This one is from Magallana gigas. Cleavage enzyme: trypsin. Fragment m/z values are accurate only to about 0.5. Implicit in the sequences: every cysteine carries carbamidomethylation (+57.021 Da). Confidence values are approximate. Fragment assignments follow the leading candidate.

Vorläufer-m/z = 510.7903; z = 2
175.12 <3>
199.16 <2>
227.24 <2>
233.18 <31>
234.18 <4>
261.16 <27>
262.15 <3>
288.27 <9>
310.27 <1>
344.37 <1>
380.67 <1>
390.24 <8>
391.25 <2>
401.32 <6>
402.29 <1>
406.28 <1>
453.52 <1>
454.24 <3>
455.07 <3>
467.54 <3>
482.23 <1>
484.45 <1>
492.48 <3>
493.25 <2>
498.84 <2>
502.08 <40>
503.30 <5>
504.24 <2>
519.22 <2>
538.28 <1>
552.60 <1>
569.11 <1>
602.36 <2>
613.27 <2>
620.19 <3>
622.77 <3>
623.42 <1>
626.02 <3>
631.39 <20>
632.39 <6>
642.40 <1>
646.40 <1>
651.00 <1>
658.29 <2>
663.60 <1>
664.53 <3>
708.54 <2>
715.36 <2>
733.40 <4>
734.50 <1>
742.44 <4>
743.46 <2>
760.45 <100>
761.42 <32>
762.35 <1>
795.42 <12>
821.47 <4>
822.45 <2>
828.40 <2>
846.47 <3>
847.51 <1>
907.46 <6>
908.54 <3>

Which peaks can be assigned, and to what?
175.12 y1
233.18 a2
261.16 b2
288.27 y2
390.24 b3
391.25 b3 isotope
401.32 y3
402.29 y3 isotope
454.24 y7 2+
502.08 precursor-H2O 2+
620.19 b5
631.39 y5
632.39 y5 isotope
715.36 b6-H2O
733.40 b6
734.50 b6 isotope
742.44 y6-H2O
760.45 y6
761.42 y6 isotope
846.47 b7
847.51 b7 isotope
907.46 y7
908.54 y7 isotope

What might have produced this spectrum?
LFEETILR (prob. 99%)

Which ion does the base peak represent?
Peak at m/z 760.45, assigned y6: the last 6 residues (EETILR), charge 1+.

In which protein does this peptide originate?
Small ribosomal subunit protein uS2m (A0A8W8KRE3), residues 287 to 294; the same sequence is also encoded elsewhere (other genes: 1).

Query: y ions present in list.
y1, y2, y3, y5, y6 and y7.